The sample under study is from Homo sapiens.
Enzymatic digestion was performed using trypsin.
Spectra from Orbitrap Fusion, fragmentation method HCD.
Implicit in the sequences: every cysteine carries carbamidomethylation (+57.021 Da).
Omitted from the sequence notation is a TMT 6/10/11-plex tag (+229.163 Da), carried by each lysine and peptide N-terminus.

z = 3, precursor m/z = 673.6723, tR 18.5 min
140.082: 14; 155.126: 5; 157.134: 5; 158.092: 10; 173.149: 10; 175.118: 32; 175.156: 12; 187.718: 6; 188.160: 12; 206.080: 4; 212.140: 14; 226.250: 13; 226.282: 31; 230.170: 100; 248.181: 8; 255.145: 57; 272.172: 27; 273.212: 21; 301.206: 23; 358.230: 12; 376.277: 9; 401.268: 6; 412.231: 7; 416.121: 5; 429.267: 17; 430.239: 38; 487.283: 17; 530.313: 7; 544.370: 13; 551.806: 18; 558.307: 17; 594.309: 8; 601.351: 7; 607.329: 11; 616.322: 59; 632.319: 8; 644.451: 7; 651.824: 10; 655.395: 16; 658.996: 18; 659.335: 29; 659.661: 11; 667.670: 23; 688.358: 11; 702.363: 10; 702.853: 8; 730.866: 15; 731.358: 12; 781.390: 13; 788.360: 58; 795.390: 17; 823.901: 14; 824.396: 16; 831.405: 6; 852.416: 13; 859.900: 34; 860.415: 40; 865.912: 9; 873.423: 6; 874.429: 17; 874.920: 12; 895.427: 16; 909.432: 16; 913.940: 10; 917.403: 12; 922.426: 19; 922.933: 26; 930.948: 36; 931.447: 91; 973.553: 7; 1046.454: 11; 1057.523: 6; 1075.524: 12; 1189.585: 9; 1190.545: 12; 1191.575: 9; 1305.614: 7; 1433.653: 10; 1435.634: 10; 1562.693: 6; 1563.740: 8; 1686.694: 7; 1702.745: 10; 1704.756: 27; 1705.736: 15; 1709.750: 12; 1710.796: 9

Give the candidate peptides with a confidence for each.
AGAEDDEEKGEGTPR (near certain, 99%)

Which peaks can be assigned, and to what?
y1-NH3 (158.092), y1 (175.118), whole tag (230.170), y2-NH3 (255.145), y2 (272.172), a1 (273.212), b1 (301.206), b2 (358.230), a3 (401.268), y4-H2O (412.231), b3 (429.267), y4 (430.239), y7^2 (487.283), a4 (530.313), y8^2 (551.806), b4 (558.307), internal KGEG (601.351), y9-H2O^2 (607.329), y9^2 (616.322), precursor-H2O^3 (667.670), b9^2 (702.363), b10^2 (730.866), y11^2 (731.358), b6 (788.360), b11^2 (795.390), b12^2 (823.901), b12^2 M+1 (824.396), y13^2 (831.405), y14^2 (859.900), b13-NH3^2 (865.912), b13^2 (874.429), b14-H2O^2 (913.940), b7 (917.403), b14^2 (922.933), y7 (973.553), b8 (1046.454)

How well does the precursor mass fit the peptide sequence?
Calculated m/z 673.6726 implies an error of -0.4 ppm.